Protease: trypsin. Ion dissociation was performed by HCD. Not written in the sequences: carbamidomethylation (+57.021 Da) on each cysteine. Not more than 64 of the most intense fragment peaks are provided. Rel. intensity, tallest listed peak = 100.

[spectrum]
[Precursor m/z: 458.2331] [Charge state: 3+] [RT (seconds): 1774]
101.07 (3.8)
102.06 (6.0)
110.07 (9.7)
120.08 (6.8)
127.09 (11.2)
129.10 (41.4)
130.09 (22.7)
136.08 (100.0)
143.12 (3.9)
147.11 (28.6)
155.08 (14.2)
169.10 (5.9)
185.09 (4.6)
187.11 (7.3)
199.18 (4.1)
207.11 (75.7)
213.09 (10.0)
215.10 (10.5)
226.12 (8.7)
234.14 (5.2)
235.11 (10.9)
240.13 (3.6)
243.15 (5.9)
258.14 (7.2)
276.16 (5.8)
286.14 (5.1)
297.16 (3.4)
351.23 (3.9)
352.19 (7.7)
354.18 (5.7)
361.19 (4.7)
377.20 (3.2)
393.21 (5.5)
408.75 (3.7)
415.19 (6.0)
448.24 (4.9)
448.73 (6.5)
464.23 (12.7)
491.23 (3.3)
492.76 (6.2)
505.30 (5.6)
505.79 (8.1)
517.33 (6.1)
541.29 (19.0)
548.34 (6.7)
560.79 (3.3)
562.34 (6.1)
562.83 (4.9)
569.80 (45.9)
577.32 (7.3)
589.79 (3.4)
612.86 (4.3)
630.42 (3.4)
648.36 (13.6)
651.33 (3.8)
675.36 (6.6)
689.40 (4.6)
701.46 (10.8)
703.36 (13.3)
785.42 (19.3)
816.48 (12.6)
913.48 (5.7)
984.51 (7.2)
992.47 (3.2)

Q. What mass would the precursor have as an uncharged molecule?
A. Result 1371.677 Da; calc: (m/z − 1.00728) × 3.

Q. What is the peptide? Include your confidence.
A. {"AYGPAQHAISTEK": "almost certain"}

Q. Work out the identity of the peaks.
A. 136.08 = imm Y, 207.11 = a2, 569.80 = y11^2+, 129.10 = y1-H2O, 147.11 = y1, 130.09 = y1-NH3, 785.42 = y7, 541.29 = y10^2+, 155.08 = int. GP, 648.36 = y6, 464.23 = y4, 127.09 = int. GP-CO, 235.11 = b2, 110.07 = imm H, 226.12 = int. GPA, 577.32 = y5, 984.51 = y9, 258.14 = y2-H2O, 448.73 = y8-NH3^2+, 492.76 = y9^2+, 102.06 = imm E, 169.10 = int. PA, 276.16 = y2, 354.18 = int. GPAQ, 913.48 = y8, 393.21 = y7^2+, 448.24 = y8-H2O^2+, 361.19 = y10^3+, 651.33 = y12^2+, 101.07 = imm Q, 297.16 = int. PAQ, 560.79 = y11-H2O^2+, 377.20 = y3